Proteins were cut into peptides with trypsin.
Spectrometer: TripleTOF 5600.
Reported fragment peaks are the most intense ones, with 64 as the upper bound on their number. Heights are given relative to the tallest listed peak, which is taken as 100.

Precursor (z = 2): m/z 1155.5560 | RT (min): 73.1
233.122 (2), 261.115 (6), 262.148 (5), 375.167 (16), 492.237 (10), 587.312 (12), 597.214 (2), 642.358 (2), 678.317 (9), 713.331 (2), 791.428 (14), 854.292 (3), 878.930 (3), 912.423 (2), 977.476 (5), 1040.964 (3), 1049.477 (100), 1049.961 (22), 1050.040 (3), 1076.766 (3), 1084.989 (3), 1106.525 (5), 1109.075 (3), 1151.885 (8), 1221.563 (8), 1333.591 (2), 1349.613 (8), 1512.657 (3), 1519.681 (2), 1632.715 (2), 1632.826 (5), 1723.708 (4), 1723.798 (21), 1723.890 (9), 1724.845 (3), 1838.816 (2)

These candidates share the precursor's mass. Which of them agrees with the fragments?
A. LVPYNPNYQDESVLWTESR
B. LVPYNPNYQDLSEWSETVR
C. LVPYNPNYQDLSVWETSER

Answer: A (LVPYNPNYQDESVLWTESR). Looking at matched b and y ions, we get 10 for A, 5 for B and 6 for C.

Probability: 99%
Ions assigned: 262.148: y2, 492.237: y4, 678.317: y5, 1106.525: y9, 1221.563: y10, 1349.613: y11, 1512.657: y12, 1723.798: y14, 1049.477: y17++, 587.312: b5, 1333.591: b11, 1519.681: b13, 1040.964: y17-NH3++